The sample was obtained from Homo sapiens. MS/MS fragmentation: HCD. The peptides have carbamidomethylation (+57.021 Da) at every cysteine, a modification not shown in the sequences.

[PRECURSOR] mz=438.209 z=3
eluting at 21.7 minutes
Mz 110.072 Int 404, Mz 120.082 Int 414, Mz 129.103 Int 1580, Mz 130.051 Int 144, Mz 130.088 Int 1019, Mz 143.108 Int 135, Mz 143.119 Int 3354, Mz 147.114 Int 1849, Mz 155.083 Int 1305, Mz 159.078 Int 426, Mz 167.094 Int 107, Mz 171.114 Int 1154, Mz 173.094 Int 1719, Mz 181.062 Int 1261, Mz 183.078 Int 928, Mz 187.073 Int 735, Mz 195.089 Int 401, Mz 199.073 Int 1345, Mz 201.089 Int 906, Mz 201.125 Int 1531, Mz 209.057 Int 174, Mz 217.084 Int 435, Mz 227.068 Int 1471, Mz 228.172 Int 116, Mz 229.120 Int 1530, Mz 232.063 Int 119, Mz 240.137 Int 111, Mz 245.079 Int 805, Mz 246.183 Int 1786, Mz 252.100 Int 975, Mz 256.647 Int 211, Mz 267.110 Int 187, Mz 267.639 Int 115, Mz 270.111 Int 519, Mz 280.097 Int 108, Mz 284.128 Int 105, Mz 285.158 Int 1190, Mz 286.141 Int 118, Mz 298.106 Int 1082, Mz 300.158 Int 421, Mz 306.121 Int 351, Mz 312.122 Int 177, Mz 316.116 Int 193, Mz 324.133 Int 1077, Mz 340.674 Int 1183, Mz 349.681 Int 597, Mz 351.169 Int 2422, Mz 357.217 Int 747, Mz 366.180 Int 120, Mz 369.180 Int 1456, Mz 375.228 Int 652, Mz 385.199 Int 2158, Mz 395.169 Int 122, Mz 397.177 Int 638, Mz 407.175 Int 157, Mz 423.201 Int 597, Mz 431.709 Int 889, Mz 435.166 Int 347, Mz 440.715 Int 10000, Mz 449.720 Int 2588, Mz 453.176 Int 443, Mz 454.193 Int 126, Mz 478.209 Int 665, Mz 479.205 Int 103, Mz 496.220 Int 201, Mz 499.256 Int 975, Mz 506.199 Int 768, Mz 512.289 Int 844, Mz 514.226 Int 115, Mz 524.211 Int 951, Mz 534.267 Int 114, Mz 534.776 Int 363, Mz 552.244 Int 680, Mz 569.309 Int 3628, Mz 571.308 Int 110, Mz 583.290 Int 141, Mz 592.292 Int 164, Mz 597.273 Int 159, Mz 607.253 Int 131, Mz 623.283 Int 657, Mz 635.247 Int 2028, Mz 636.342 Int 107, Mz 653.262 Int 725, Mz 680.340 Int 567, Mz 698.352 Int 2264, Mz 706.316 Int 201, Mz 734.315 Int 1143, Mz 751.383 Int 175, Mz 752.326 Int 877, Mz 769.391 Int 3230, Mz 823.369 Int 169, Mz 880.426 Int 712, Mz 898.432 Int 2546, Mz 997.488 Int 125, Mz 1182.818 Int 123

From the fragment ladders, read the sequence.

Precursor m/z = 438.209, charge = 3+, neutral mass = 1311.605 Da.

y series, C-terminal residue first, counted from water plus a proton (19.018):
y1 147.114: +128.096 = K
y2 246.183: +99.069 = V
y3 375.228: +129.045 = E
y4 512.289: +137.061 = H
y5 569.309: +57.020 = G
y6 698.352: +129.043 = E
y7 769.391: +71.039 = A
y8 898.432: +129.041 = E
The gap from the last y ion to the whole peptide (MH+) is 414.18, which corresponds to residues left unassigned

b ladder, starting at 1.007 for a proton, read from the N-terminus:
b2 245.079: +244.072 = a gap that could be D + E, or M(+15.99) + P
b3 316.116: +71.037 = A

The complement of y 898.432 lies 99.07 from b 316.116: V

That gives (244.072 Da)AVEAEGHEVK; these steps do not settle the rest.

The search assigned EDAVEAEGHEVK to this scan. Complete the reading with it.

ED weighs 244.070, for the gap of 244.072.
Calculated mass 1311.594 Da; observed 1311.605 Da.

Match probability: 99%
Fragment annotation:
- immonium H, 110.072
- y1-H2O, 129.103
- y1-NH3, 130.088
- internal-AV-CO, 143.119
- y1, 147.114
- internal-DA-CO, 159.078
- internal-GH-CO, 167.094
- internal-AV, 171.114
- internal-EA-CO, 173.094
- internal-EA-H2O, 183.078
- internal-DA, 187.073
- internal-GH, 195.089
- internal-EA, 201.089
- internal-VE-CO, 201.125
- a2, 217.084
- b2-H2O, 227.068
- y2-H2O, 228.172
- internal-VE, 229.120
- b2, 245.079
- y2, 246.183
- y4^2, 256.647
- internal-HE, 267.110
- y5^2, 285.158
- internal-DAV, 286.141
- b3-H2O, 298.106
- internal-AVE, 300.158
- internal-EGH-H2O, 306.121
- b3, 316.116
- internal-EGH, 324.133
- y6-H2O^2, 340.674
- y6^2, 349.681
- y3-H2O, 357.217
- internal-HEV, 366.180
- y3, 375.228
- y7^2, 385.199
- internal-AEGH, 395.169
- b4-H2O, 397.177
- internal-GHEV, 423.201
- y8-H2O^2, 440.715
- y8^2, 449.720
- internal-EGHE, 453.176
- y9^2, 499.256
- y4, 512.289
- y10^2, 534.776
- y5, 569.309
- y11^2, 592.292
- y6-H2O, 680.340
- y6, 698.352
- y7-H2O, 751.383
- y7, 769.391
- y8-H2O, 880.426
- y8, 898.432